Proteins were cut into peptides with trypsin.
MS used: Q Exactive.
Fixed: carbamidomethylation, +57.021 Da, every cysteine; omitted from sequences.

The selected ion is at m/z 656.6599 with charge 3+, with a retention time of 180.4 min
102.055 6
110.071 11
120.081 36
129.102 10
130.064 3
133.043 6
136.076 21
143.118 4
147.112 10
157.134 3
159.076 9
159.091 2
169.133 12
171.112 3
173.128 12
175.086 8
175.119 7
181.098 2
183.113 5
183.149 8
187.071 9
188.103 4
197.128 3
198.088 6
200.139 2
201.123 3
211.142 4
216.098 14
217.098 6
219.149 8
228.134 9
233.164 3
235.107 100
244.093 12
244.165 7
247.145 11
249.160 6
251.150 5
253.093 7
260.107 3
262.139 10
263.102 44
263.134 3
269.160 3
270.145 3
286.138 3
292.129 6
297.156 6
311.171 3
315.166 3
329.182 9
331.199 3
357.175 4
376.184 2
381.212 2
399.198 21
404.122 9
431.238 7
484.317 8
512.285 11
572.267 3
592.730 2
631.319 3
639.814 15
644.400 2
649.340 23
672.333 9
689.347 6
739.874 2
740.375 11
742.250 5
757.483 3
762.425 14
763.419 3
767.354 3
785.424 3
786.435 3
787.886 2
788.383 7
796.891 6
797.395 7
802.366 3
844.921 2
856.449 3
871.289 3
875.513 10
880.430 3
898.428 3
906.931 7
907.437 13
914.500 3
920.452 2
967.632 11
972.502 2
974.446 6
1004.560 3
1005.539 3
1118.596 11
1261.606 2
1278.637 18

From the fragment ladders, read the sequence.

The precursor ion at m/z 656.6599 carries charge 3+, so its neutral mass is 1966.958 Da.

Here is the y series, read from the C-terminus and starting from water plus a proton (19.018):
y1 147.112: +128.094 = K
y2 262.139: +115.027 = D
y3 399.198: +137.059 = H
y4 512.285: +113.087 = L/I
y5 649.340: +137.055 = H
y6 762.425: +113.085 = L/I
y7 875.513: +113.088 = L/I
y8 1004.560: +129.047 = E
y9 1118.596: +114.036 = N
y10 1278.637: +160.041 = C(+57.02)
Subtract the last y ion from the whole peptide (MH+): 689.33 = residues left unassigned

Start at 1.007 (a proton) and follow the b series from the N-terminus:
b2 263.102: +262.095 = perhaps D + F, or M + M (order unknown)
b3 376.184: +113.082 = L/I

Joining the ladders at b 376.184 and y 1278.637: 314.15 = perhaps Q + W (order unknown)

Reading, N- to C-terminus: [gap 262.095]L[gap 314.15]CNELLHLHDK (unresolved stretches are given as masses). I and L are not distinguished.

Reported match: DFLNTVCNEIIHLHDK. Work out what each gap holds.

Gap 262.095 -> DF (262.095)
Gap 314.15 -> NTV (314.159)
Peptide mass: 1966.957 Da (calculated).

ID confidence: high, 99%
Matched peaks:
  102.06 imm(E)
  110.07 imm(H)
  120.08 imm(F)
  129.10 y1-H2O
  133.04 imm(C(cam))
  147.11 y1
  173.13 internal TV-CO
  183.11 internal TV-H2O
  188.10 internal NT-CO
  198.09 internal NT-H2O
  200.14 internal LN-CO
  201.12 internal TV
  216.10 internal NT
  228.13 internal LN
  235.11 a2
  244.09 internal NE
  251.15 internal IH
  253.09 internal HD
  260.11 internal VC
  262.14 y2
  263.10 b2
  297.16 internal NTV-H2O
  311.17 internal LNT-H2O
  315.17 internal NTV
  329.18 internal LNT
  357.18 internal NEI
  376.18 b3
  399.20 y3
  404.12 internal CNE
  512.29 y4
  631.32 y5-H2O
  639.81 y10²⁺
  649.34 y5
  672.33 b6-H2O
  689.35 y11²⁺
  739.87 y12²⁺
  762.43 y6
  787.89 y13-H2O²⁺
  788.38 y13-NH3²⁺
  796.89 y13²⁺
  797.40 y13²⁺+i
  844.92 b14-H2O²⁺
  875.51 y7
  1004.56 y8
  1118.60 y9
  1261.61 y10-NH3
  1278.64 y10